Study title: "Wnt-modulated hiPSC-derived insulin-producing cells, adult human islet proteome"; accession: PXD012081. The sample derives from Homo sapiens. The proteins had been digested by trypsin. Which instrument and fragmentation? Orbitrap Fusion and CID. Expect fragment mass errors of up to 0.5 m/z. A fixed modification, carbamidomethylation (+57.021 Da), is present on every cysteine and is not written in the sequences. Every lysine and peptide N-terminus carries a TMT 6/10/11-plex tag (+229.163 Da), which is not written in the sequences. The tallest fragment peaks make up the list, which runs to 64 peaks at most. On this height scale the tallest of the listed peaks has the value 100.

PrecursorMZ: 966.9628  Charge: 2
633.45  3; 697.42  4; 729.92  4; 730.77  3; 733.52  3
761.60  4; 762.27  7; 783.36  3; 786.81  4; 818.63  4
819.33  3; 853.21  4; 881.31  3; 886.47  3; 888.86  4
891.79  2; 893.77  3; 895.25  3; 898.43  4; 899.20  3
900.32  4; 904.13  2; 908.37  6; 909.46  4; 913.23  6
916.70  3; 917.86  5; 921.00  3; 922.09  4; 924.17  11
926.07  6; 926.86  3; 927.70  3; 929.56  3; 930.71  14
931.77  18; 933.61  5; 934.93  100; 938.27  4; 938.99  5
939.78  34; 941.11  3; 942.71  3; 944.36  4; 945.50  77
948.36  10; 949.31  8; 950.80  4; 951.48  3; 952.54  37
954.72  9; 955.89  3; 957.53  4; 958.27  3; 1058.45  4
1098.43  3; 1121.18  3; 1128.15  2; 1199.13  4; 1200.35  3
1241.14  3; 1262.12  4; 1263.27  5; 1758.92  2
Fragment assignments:
819.33: y7
948.36: y8
1758.92: b13
957.53: a6
Candidate: AM[+15.9949]FINYEQVNMGDR
How sure: speculative
Close rivals: AMFINYEQVNM[+15.9949]GDR - speculative
Same sequence; the site is what is uncertain.